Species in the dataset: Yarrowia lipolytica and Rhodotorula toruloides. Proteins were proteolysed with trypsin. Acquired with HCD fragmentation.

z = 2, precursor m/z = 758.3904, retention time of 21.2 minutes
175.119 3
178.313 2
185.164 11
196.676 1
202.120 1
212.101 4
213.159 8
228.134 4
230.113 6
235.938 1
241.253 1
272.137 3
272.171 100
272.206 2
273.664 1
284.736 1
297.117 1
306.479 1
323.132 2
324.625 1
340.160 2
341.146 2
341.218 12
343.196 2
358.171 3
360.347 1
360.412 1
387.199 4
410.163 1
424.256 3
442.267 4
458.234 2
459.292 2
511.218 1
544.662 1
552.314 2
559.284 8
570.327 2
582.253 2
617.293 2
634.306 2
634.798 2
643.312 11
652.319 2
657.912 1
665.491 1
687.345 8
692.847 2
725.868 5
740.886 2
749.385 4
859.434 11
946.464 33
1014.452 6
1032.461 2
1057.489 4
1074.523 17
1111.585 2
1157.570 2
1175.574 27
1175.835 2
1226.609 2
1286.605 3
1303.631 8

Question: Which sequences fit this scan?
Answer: IVQTQSTAQTADPR
Assignment confidence: 99%

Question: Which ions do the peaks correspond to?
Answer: 175.119 is y1, 272.171 is y2, 387.199 is y3, 458.234 is y4, 559.284 is y5, 687.345 is y6, 859.434 is y8, 946.464 is y9, 1074.523 is y10, 1175.574 is y11, 1303.631 is y12, 652.319 is y12++, 213.159 is b2, 341.218 is b3, 442.267 is b4, 570.327 is b5, 1057.489 is y10-NH3, 1157.570 is y11-H2O, 1286.605 is y12-NH3, 643.312 is y12-H2O++, 692.847 is y13-H2O++, 424.256 is b4-H2O, 552.314 is b5-H2O, 1111.585 is b11-H2O, 1226.609 is b12-H2O, 185.164 is a2, 749.385 is precursor-H2O++, 202.120 is internal QT-CO, 228.134 is internal VQ, 230.113 is internal QT, 340.160 is internal QTQ-H2O, 358.171 is internal QTQ

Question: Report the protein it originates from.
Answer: RHTO0S21e00342g1_1 (RHTO0S_21e00342g, A0A061BHK5, Rhodotorula toruloides), residues 124 to 137; number of other genes with the same peptide: 2.

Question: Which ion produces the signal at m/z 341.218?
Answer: m/z 341.218 is assigned as b3, that is, the first 3 residues (IVQ), charge 1+.

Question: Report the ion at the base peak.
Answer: The m/z 272.171 peak is y2, meaning the last 2 residues (PR), charge 1+.